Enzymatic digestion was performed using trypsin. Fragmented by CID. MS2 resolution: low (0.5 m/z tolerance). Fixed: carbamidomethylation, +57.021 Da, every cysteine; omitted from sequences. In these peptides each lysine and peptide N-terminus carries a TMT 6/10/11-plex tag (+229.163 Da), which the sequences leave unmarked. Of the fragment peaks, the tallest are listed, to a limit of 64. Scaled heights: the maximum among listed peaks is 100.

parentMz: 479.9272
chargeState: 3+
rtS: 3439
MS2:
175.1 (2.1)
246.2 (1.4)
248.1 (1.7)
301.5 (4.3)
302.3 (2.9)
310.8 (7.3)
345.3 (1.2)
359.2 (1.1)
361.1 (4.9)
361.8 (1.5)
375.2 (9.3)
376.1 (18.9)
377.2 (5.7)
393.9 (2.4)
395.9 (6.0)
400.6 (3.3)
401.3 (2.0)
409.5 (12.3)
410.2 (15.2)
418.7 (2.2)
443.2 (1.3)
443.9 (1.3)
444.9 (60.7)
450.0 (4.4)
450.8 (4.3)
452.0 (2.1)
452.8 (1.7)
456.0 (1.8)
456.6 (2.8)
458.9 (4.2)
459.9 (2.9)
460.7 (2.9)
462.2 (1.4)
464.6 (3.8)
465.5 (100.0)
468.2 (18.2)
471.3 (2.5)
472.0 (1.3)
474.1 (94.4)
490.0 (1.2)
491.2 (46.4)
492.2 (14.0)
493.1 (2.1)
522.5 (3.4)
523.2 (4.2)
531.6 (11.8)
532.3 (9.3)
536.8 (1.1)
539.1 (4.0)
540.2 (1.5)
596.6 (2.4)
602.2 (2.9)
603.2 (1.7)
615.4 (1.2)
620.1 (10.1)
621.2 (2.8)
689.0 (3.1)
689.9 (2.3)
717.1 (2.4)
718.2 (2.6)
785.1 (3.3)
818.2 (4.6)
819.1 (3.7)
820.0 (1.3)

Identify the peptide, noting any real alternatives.
MLQDTEDK (confidence 99%)

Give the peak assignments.
376.1 = y1; 377.2 = y1 isotope; 409.5 = b5++ or y5-H2O++; 418.7 = y5++; 465.5 = b6-H2O++; 491.2 = y2; 492.2 = y2 isotope; 531.6 = b7++; 539.1 = y7++; 620.1 = y3; 621.2 = y3 isotope; 717.1 = b4

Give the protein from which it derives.
Actin-binding protein WASF1 (Wasf1, Q8R5H6), residues 165 to 172; number of other genes with the same peptide: 1.

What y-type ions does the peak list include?
y1, y2, y3, y5 and y7.

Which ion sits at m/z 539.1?
The ion observed at m/z 539.1 is y7++. It represents the last 7 residues (LQDTEDK), charge 2+.

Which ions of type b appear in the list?
b4 and b7.